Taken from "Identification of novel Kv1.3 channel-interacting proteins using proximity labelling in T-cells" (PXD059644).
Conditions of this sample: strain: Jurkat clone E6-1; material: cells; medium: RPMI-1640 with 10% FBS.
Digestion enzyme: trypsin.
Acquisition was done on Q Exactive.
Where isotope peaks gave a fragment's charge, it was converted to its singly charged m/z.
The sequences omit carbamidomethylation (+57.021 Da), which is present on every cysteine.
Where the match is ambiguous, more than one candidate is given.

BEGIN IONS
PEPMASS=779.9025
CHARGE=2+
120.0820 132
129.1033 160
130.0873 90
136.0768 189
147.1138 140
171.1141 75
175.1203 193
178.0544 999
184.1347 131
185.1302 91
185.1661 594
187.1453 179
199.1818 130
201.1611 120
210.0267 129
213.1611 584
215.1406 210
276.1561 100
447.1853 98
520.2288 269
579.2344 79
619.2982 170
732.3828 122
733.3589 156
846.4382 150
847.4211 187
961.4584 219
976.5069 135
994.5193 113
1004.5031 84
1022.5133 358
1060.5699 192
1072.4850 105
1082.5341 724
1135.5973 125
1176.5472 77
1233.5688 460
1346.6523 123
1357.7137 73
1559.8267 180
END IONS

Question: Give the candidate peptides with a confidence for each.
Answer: VLIGSQNDLVDEEK (0.99)

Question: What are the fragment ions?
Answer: {"y1-18": 129.1033, "y1-17": 130.0873, "y1": 147.1138, "a2": 185.1661, "b2": 213.1611, "y2": 276.1561, "y4": 520.2288, "y5": 619.2982, "y6": 732.3828, "y8": 961.4584, "y9-17": 1072.4850, "y10": 1176.5472, "y11": 1233.5688, "y12": 1346.6523}

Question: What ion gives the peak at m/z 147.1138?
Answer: The ion at m/z 147.1138 is y1, corresponding to the last residue (K), charge 1+.